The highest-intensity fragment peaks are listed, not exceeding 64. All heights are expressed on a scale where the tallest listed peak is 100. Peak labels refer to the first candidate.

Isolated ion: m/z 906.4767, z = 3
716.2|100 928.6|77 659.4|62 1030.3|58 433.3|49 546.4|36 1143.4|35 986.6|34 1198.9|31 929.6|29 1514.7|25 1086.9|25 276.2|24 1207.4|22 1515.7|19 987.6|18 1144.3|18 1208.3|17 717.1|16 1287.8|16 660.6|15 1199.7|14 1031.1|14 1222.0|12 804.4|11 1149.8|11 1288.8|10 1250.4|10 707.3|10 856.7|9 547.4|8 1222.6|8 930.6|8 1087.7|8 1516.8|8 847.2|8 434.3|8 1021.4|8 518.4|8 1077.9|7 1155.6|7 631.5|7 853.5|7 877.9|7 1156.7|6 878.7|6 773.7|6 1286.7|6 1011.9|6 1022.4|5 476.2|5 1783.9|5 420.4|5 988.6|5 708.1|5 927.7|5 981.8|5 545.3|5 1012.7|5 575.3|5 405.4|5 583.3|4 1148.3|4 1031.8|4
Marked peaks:
mz,ion
276.2,y2 +TR
476.2,y4 +AE
575.3,y5 +V
986.6,y9
716.2,y13 2+
773.7,y14 2+ +D
847.2,y15 2+ +F
981.8,y18 2+ +GDP
1030.3,y19 2+ +P
1086.9,y20 2+ +L
1143.4,y21 2+ +I
433.3,b1 +(itraq8)-Q
546.4,b2 +I
928.6,b6
1287.8,b9 +PFD
1222.0,b20 2+
1155.6,b8-NH3
1148.3,b19-H2O 2+
518.4,a2
631.5,a3
434.3,b1 isotope
547.4,b2 isotope
929.6,b6 isotope
987.6,y9 isotope
1156.7,b8-NH3 isotope
1288.8,b9 isotope
Match: (itraq8)-QILPGDPFDNSSRPSQVVAETR, probability 99%
Modifications: an iTRAQ 8-plex tag on the N-terminus; Calculated monoisotopic mass: 2716.4087 Da; Precursor error: -0.2 ppm; Bond coverage: 12 of 21; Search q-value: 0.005; Peptide ends: one end was not made by the enzyme; Order taken from the database: G5-D6, N10-R13, P14-V17, A19-E20, T21-R22

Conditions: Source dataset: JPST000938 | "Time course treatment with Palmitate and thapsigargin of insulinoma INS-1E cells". Biological source: Rattus rattus. Recorded for this sample: material: INS-1E insulinoma cells; strain: INS-1E. The protease used was trypsin. Precursors were fragmented using CID; instrument: LTQ Orbitrap Velos. Expect fragment mass errors of up to 0.5 m/z.